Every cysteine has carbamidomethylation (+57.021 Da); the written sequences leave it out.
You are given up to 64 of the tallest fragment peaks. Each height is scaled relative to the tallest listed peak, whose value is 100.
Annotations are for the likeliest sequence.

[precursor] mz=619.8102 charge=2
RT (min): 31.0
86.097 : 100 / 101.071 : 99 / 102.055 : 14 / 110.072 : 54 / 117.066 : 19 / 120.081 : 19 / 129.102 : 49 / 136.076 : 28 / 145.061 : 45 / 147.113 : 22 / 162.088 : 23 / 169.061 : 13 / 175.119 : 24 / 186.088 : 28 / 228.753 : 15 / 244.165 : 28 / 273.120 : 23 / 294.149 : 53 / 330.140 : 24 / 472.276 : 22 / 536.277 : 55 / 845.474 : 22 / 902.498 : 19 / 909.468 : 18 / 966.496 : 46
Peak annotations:
147.113: y1
294.149: y2
536.277: y4
909.468: y7
966.496: y8
145.061: b2
273.120: b3
330.140: b4
129.102: y1-H2O
472.276: y4-CH4SO
845.474: y7-CH4SO
902.498: y8-CH4SO
117.066: a2
186.088: internal GQ
86.097: immonium L/I
101.071: immonium Q
102.055: immonium E
136.076: immonium Y
First choice: SGQGPYILEM(ox)K, 99%
Chemical formula: C54H87N13O18S; Bond coverage: 6 of 10; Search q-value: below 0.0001; Protein: Pyruvate dehydrogenase E1 component subunit alpha (pdhA, A0A0H3C8U6); Species: Caulobacter vibrioides; Residues the ladder does not order: S1-G2, P5-I7, L8-E9

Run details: The analysed material came from Caulobacter vibrioides. Sample conditions: strain: NA1000 derivative; material: cells; extract: anti-FLAG co-immunoprecipitation after formaldehyde crosslinking. enzyme=trypsin. Acquired on Q Exactive Plus with HCD.